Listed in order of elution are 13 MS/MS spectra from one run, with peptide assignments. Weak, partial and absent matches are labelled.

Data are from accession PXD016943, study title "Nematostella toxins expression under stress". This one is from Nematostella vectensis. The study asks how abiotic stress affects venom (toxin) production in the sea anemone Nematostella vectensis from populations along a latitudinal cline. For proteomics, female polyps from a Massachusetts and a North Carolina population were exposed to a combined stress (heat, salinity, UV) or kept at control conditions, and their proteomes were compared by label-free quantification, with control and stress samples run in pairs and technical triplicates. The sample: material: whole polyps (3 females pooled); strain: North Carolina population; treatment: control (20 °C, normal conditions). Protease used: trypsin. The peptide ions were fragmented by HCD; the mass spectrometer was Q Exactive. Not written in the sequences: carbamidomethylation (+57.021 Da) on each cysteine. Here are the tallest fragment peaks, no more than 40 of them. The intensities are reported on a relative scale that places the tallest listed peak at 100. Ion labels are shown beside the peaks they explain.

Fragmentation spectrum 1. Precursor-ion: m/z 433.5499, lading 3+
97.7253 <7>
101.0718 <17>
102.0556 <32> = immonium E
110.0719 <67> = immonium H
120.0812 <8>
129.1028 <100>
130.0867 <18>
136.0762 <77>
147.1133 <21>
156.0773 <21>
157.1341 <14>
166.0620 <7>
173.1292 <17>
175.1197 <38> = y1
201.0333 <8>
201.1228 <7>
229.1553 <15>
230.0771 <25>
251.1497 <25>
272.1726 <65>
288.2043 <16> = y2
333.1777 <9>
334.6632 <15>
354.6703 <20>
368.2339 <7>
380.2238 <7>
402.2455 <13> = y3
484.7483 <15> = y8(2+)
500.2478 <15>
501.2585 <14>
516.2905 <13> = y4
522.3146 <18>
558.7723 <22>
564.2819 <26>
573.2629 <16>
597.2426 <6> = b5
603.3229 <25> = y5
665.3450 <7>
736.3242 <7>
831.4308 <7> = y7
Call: GCIHEVSNNIR
Probability correct: 99%

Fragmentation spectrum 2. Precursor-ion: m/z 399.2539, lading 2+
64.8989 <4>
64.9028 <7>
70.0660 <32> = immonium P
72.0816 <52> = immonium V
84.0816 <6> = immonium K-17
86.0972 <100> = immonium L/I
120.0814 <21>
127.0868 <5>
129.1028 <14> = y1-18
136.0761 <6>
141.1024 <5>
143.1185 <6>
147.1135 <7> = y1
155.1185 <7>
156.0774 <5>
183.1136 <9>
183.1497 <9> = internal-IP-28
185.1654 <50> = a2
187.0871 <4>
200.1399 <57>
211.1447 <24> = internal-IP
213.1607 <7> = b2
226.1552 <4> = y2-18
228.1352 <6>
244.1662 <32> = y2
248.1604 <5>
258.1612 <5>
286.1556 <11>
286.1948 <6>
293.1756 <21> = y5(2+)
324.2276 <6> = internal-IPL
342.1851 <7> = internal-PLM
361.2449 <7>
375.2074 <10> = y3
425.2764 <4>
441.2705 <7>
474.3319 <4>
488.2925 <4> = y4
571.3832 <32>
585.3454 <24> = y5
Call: VIPLMPK
Probability correct: 85%

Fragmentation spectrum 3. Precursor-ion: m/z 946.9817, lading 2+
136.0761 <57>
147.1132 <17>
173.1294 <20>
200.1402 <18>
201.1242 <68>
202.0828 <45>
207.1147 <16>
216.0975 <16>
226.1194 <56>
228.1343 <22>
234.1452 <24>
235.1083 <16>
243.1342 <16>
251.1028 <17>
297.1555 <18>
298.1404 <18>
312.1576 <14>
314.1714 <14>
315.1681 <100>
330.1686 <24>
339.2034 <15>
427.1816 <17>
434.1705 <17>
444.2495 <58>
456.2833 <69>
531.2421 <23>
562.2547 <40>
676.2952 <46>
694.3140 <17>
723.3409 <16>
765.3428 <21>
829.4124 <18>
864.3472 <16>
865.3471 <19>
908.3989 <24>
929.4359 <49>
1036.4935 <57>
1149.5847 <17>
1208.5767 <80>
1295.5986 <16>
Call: unknown

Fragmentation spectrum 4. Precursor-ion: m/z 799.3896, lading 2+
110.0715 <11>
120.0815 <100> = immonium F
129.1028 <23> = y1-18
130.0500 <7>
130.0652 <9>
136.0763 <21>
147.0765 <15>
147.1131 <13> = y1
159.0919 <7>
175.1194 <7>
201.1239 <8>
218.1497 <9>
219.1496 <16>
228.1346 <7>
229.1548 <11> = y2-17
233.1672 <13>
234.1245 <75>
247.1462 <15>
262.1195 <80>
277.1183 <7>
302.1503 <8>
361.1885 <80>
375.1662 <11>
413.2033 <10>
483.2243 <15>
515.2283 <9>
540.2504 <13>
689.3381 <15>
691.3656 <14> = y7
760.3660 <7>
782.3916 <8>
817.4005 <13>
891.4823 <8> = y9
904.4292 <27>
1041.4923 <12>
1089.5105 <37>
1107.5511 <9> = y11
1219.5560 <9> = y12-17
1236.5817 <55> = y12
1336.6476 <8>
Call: VDFEDTSIADASTVK
Probability correct: 85%

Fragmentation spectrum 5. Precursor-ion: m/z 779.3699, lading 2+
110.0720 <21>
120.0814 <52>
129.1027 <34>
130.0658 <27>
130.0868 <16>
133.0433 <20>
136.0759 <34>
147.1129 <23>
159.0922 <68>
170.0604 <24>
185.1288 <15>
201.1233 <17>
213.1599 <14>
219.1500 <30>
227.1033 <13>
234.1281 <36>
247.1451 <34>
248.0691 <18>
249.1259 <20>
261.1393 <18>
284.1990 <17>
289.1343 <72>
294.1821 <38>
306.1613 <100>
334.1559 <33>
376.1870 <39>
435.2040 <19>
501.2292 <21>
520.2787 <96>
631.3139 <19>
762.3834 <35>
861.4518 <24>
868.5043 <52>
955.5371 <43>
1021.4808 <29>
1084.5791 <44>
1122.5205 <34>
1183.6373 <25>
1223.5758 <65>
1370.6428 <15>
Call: unassigned

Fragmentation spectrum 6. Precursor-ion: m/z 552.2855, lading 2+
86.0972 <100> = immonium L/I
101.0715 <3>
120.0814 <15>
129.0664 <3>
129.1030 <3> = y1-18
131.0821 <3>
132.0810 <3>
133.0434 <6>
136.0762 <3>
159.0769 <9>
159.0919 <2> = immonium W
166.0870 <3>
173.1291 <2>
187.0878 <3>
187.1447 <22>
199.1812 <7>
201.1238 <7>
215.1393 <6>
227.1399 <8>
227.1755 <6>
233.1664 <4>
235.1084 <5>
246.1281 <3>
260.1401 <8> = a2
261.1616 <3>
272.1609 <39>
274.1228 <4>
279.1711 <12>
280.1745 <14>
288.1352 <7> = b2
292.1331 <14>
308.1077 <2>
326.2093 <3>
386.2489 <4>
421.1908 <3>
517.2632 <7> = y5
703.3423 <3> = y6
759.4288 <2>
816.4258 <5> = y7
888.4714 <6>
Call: TWLWPDGTK
Probability correct: 45%

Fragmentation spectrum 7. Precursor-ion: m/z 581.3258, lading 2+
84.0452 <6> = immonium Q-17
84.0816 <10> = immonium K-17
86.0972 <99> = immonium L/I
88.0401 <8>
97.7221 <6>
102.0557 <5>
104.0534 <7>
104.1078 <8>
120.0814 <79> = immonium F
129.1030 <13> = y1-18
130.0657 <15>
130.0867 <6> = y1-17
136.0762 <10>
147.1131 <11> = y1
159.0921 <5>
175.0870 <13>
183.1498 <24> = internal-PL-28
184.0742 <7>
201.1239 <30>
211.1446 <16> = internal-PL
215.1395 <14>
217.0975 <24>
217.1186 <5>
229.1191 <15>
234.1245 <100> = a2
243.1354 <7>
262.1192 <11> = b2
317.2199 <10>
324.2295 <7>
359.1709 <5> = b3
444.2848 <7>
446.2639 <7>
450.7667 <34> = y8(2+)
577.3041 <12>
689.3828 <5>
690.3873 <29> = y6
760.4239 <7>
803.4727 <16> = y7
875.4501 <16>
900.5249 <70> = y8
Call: NFPLGTQTRK
Probability correct: 70%

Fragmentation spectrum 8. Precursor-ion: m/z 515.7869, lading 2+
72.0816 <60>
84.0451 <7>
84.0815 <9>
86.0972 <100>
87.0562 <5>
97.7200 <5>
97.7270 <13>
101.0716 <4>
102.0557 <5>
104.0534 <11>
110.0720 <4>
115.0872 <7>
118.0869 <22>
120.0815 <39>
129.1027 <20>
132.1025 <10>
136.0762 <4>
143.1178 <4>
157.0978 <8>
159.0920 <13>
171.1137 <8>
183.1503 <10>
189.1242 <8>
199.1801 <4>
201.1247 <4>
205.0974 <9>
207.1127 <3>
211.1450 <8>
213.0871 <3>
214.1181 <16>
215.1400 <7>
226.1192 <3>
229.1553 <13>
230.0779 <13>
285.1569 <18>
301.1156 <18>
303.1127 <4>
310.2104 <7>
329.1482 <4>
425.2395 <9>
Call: unassigned

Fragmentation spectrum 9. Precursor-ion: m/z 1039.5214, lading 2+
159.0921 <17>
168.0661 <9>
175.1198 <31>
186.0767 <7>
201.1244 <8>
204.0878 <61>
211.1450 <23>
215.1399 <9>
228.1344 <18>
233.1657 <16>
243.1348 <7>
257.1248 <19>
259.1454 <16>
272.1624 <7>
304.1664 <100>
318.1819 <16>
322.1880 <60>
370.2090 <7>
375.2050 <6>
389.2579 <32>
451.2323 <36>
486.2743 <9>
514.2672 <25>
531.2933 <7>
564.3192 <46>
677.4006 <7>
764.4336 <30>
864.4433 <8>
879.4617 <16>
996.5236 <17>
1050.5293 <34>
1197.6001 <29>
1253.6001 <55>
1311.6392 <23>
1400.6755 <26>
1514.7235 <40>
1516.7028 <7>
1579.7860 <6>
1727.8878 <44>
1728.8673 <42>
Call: unknown

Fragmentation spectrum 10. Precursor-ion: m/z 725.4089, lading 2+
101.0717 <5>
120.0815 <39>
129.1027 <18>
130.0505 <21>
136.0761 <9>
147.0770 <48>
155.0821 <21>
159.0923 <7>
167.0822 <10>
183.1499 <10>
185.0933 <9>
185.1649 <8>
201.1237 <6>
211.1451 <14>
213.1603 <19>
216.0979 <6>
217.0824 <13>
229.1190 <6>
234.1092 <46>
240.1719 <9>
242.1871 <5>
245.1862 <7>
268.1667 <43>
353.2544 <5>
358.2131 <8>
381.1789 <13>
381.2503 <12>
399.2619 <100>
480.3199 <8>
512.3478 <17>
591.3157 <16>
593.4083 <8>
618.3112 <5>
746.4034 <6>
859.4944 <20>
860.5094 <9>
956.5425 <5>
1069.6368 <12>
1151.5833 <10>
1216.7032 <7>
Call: unknown

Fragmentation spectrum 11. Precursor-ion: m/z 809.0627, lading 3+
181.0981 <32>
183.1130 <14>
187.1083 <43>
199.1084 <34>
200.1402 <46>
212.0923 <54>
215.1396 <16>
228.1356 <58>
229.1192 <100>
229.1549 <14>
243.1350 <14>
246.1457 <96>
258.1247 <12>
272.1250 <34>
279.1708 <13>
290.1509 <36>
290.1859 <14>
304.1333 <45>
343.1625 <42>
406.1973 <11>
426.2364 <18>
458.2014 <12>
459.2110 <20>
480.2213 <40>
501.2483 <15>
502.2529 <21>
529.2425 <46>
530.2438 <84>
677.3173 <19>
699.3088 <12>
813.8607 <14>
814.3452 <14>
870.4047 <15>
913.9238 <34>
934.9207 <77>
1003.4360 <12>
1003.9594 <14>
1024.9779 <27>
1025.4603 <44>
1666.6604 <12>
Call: none found

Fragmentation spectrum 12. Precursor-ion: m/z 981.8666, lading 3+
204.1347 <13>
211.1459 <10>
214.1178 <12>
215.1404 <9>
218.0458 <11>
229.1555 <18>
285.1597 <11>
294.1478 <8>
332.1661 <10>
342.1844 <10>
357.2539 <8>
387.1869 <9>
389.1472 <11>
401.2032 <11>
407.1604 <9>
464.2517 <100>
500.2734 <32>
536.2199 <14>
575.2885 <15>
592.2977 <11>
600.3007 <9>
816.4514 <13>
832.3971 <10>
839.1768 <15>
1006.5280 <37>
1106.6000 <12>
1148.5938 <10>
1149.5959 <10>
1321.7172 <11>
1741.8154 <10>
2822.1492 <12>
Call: not identified

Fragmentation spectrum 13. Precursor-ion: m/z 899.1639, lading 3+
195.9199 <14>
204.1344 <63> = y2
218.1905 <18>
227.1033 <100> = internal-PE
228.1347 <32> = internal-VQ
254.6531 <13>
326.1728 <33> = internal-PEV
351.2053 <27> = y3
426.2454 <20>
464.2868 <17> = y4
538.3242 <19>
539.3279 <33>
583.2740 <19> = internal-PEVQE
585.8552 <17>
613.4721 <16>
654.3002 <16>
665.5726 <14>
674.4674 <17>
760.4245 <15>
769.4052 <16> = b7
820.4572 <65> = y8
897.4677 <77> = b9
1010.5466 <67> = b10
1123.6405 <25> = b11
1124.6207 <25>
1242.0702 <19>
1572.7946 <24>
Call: VIAQEEVGALLPEVQEAVGDLALFGK
Probability correct: 90%